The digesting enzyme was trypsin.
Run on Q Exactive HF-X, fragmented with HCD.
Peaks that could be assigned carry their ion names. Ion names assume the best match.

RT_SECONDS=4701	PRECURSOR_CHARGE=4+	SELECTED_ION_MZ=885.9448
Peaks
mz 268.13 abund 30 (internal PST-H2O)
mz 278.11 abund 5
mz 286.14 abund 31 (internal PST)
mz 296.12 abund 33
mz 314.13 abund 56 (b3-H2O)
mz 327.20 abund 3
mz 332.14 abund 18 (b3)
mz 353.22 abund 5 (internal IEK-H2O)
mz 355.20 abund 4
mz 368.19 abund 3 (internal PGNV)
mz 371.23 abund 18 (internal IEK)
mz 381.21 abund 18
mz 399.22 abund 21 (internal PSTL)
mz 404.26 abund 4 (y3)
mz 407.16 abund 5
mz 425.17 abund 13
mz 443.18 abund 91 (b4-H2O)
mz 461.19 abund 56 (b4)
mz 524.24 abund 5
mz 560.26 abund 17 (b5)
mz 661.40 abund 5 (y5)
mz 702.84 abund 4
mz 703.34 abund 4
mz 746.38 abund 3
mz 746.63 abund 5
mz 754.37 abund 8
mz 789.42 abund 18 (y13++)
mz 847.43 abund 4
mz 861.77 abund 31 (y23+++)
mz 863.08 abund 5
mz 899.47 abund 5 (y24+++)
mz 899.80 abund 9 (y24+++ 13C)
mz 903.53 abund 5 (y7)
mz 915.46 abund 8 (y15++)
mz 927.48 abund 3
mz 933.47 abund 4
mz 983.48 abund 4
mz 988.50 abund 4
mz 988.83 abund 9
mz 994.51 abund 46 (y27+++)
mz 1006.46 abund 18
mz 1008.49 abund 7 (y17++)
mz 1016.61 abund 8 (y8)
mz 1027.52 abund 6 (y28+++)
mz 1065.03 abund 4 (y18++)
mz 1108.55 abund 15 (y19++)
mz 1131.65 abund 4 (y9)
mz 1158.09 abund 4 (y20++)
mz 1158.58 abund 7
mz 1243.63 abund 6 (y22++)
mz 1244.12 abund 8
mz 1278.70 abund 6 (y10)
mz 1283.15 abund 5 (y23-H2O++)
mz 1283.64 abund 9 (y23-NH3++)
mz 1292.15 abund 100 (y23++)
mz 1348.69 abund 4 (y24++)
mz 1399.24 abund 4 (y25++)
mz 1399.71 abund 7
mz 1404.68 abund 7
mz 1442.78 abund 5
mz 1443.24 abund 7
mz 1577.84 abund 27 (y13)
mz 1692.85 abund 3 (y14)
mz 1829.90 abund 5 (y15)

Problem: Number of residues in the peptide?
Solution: Number of residues: 32.

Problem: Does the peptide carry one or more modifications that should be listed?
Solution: Yes; acetylation on the N-terminus.

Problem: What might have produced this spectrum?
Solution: (+42.01)-STTEVPSTLPGNVSLADHDPAMFDLIEKEKTR
Estimated probability: 0.99